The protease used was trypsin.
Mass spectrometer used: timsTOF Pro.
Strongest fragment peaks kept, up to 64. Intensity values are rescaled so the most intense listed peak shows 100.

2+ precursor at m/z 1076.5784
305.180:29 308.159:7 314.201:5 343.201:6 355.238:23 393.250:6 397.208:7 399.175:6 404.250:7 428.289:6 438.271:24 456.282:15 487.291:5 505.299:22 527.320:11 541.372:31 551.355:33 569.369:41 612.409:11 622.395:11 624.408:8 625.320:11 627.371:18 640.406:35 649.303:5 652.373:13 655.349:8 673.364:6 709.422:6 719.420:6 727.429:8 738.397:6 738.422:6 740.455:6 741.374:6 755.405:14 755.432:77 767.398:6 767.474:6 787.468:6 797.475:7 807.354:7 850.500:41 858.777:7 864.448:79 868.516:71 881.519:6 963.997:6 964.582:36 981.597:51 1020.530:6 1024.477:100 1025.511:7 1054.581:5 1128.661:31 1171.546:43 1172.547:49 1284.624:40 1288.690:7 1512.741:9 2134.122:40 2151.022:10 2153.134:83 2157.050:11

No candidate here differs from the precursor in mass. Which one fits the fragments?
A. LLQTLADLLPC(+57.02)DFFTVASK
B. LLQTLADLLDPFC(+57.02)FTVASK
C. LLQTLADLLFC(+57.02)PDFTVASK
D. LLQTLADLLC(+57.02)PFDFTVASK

Candidate C. The matched b and y ions number 14 for A, 14 for B, 19 for C and 15 for D.

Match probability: 99%
Peak assignments: {"y3": 305.180, "y4": 404.250, "y5": 505.299, "y6": 652.373, "y7": 767.398, "y8": 864.448, "y9": 1024.477, "y10": 1171.546, "y11": 1284.624, "y13": 1512.741, "b3": 355.238, "b4": 456.282, "b5": 569.369, "b6": 640.406, "b7": 755.432, "b8": 868.516, "b9": 981.597, "b10": 1128.661, "b11": 1288.690, "y5-18": 487.291, "b4-18": 438.271, "b5-18": 551.355, "b6-18": 622.395, "b7-17": 738.397, "b8-18": 850.500, "b9-17": 964.582, "a4": 428.289, "a5": 541.372, "a6": 612.409, "int LQT": 343.201, "y10 M+1": 1172.547}